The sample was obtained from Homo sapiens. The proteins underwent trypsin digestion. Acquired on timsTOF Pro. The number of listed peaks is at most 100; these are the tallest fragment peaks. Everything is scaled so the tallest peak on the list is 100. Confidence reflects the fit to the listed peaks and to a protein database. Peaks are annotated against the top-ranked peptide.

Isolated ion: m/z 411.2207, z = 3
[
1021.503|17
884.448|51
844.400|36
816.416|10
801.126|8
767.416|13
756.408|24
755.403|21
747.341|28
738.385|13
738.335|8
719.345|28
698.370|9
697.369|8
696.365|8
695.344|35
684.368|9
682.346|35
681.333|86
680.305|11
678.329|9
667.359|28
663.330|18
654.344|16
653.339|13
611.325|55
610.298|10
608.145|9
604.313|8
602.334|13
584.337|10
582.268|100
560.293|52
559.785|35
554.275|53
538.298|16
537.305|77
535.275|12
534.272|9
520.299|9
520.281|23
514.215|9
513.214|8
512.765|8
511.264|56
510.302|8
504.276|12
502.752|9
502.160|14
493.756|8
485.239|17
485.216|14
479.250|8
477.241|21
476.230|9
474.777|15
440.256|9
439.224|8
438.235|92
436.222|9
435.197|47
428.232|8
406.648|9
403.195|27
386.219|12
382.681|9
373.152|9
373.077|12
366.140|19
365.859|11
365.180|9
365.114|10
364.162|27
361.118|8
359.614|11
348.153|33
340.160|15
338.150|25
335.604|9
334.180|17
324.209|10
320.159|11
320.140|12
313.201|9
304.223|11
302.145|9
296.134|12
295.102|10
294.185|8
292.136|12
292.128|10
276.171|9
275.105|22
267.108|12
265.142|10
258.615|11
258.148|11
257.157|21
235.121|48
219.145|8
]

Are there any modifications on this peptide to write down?
No modification to report.

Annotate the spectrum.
[(258.148, "y2-NH3"), (334.180, "y5-NH3++"), (348.153, "int(EAF)"), (364.162, "int(PHE)"), (435.197, "int(PHEA)"), (438.235, "y3"), (477.241, "b4"), (479.250, "b8++"), (485.216, "int(HEAF)"), (502.752, "y8-NH3++"), (511.264, "y8++"), (520.281, "y4-NH3"), (534.272, "b9-H2O++"), (537.305, "y4"), (559.785, "y9++"), (582.268, "int(PHEAF)"), (667.359, "a6"), (681.333, "int(PHEAFV)"), (684.368, "y5"), (695.344, "b6"), (738.385, "y6-NH3"), (755.403, "y6"), (884.448, "y7"), (1021.503, "y8")]

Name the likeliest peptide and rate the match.
IPHEAFVYQK
P(correct): 99%

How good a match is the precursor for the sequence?
Taking 411.2205 as the calculated m/z, the error equals +0.5 ppm.

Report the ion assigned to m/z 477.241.
The peak at m/z 477.241 belongs to b4, i.e. the first 4 residues (IPHE), charge 1+.

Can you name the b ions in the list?
b4, b6 and b8.

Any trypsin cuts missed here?
No.